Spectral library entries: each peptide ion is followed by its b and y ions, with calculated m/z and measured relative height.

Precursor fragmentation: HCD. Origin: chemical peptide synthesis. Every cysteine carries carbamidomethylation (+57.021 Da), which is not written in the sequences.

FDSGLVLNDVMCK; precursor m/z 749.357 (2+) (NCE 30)
-----
{147.113, 8} "y1"
{263.103, 35} "b2"
{307.143, 37} "y2"
{350.135, 7} "b3"
{407.156, 9} "b4"
{438.184, 40} "y3"
{520.240, 17} "b5"
{537.252, 18} "y4"
{546.283, 2} "y9(2+)"
{619.309, 7} "b6"
{652.279, 16} "y5"
{732.393, 1} "b7"
{766.322, 47} "y6"
{879.406, 100} "y7"
{961.463, 3} "b9"
{978.475, 78} "y8"
{1091.559, 14} "y9"
{1148.580, 18} "y10"
{1235.612, 24} "y11"
{1350.639, 6} "y12"
-----

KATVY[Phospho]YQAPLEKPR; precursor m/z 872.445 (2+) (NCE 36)
-----
{175.119, 18} "y1"
{200.139, 13} "b2"
{272.172, 35} "y2"
{301.187, 7} "b3"
{400.267, 42} "y3"
{529.309, 6} "y4"
{739.446, 100} "y6"
{772.879, 5} "y12(2+)"
{810.483, 64} "y7"
{938.542, 35} "y8"
{1101.605, 60} "y9"
{1344.635, 47} "y10"
{1443.703, 14} "y11"
-----

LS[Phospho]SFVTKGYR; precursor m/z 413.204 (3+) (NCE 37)
-----
{175.119, 22} "y1"
{262.153, 3} "y4(2+)"
{281.090, 1} "b2"
{312.677, 7} "y5(2+)"
{338.182, 4} "y2"
{362.211, 6} "y6(2+)"
{395.204, 53} "y3"
{435.745, 4} "y7(2+)"
{479.261, 1} "y8(2+)"
{523.299, 38} "y4"
{624.346, 100} "y5"
{723.415, 52} "y6"
{870.483, 5} "y7"
{957.515, 1} "y8"
-----

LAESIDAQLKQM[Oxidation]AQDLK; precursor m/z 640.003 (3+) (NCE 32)
-----
{147.113, 34} "y1"
{185.128, 100} "b2"
{260.197, 59} "y2"
{314.171, 10} "b3"
{375.224, 15} "y3"
{401.203, 7} "b4"
{489.258, 8} "y8(2+)"
{503.282, 7} "y4"
{514.287, 3} "b5"
{545.800, 5} "y9(2+)"
{574.320, 12} "y5"
{609.829, 5} "y10(2+)"
{629.314, 5} "b6"
{645.348, 26} "y11(2+)"
{702.861, 34} "y12(2+)"
{721.355, 9} "y6"
{759.403, 15} "y13(2+)"
{802.919, 37} "y14(2+)"
{828.410, 2} "b8"
{829.906, 24} "b15(2+)"
{849.413, 18} "y7"
{867.441, 43} "y15(2+)"
{886.448, 3} "b16(2+)"
{902.959, 29} "y16(2+)"
{977.508, 19} "y8"
{1090.593, 12} "y9"
{1218.651, 4} "y10"
{1289.688, 4} "y11"
{1404.715, 4} "y12"
-----

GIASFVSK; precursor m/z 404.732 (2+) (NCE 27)
-----
{147.113, 2} "y1"
{171.113, 25} "b2"
{234.145, 16} "y2"
{242.150, 3} "b3"
{333.213, 7} "y3"
{480.282, 7} "y4"
{567.314, 18} "y5"
{638.351, 100} "y6"
-----